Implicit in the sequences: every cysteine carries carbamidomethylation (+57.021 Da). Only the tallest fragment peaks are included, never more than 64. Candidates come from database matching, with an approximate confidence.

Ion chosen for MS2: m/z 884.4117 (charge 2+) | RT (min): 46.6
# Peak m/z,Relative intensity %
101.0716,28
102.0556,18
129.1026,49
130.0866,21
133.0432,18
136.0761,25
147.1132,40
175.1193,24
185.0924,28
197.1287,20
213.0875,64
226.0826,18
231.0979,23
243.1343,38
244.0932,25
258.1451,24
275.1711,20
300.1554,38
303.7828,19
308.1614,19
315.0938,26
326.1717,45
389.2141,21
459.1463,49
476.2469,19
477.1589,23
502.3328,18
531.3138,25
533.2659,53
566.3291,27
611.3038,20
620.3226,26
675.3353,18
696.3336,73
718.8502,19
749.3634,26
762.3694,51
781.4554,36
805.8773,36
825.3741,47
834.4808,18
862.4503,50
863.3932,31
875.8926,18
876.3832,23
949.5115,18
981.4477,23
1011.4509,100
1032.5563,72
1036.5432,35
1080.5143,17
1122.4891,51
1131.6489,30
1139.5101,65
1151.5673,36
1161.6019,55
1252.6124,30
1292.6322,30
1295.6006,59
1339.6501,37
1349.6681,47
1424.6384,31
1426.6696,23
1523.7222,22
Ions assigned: 147.1132 -> y1 +K, 275.1711 -> y2 +Q, 389.2141 -> y3 +N, 476.2469 -> y4 +S, 533.2659 -> y5 +G, 696.3336 -> y6 +Y, 825.3741 -> y7 +E, 1011.4509 -> y8 +W, 1139.5101 -> y9 +Q, 1295.6006 -> y11 +GV, 1424.6384 -> y12 +E, 231.0979 -> b2 +ET, 129.1026 -> y1-18, 130.0866 -> y1-17, 258.1451 -> y2-17, 1122.4891 -> y9-17, 213.0875 -> b2-18, 326.1717 -> b3-18, 611.3038 -> b6-18, 102.0556 -> a1, 875.8926 -> p-17^2, 300.1554 -> internal LEG, 101.0716 -> immonium Q, 136.0761 -> immonium Y
Candidate: ETLEGVQWEYGSNQK - 99%
Calculated mass: 1766.8111 Da; Precursor error: -1.3 ppm; Share of listed intensity explained: 44%; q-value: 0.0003; Precursor neutral mass: 1766.809 Da; Peptide ends: one end was not made by the enzyme

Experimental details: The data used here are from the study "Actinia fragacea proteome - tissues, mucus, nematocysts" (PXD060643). The sample derives from Actinia fragacea. Experimental condition: extract: SDT buffer protein extract, trypsin digest. The protease used was trypsin. Spectra were acquired by HCD fragmentation; the instrument was Q Exactive HF.